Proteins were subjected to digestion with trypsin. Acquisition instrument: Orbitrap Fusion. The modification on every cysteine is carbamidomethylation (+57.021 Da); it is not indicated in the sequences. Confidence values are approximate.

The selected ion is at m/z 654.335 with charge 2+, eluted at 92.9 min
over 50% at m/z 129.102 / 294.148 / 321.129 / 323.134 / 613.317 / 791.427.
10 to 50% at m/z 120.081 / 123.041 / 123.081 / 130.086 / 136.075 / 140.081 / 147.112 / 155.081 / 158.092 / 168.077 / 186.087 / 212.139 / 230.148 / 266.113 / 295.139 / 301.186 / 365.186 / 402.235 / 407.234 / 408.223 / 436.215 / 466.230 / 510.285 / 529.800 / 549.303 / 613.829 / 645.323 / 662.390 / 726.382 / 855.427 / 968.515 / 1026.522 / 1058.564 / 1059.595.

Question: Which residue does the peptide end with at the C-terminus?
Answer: Lysine (K).

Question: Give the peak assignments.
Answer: y(1)+ at 147.112 | y(2)+ at 294.148 | y(3)+ at 365.186 | y(4)+ at 466.230 | y(6)+ at 726.382 | y(7)+ at 855.427 | y(8)+ at 968.515 | b(2)+ at 186.087 | y(1)-H2O+ at 129.102 | y(1)-NH3+ at 130.086 | y(2)-CH4SO+ at 230.148 | y(3)-CH4SO+ at 301.186 | y(4)-CH4SO+ at 402.235 | y(5)-CH4SO+ at 549.303 | y(6)-CH4SO+ at 662.390 | y(7)-CH4SO+ at 791.427 | b(2)-H2O+ at 168.077 | b(3)-NH3+ at 266.113 | b(4)-NH3+ at 323.134 | b(5)-NH3+ at 436.215 | a(2)+ at 158.092 | precursor-H2O++ at 645.323 | int. GP at 155.081 | Imm-F at 120.081

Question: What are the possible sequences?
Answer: QGPGLELFTAM[Oxidation]K - secure

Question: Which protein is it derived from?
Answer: 4-alpha-glucanotransferase (STA11, Q9FDV9), residues 402 to 413 (other genes whose proteins hold it: 1).

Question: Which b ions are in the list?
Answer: b2.

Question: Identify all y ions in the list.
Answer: y1, y2, y3, y4, y6, y7 and y8.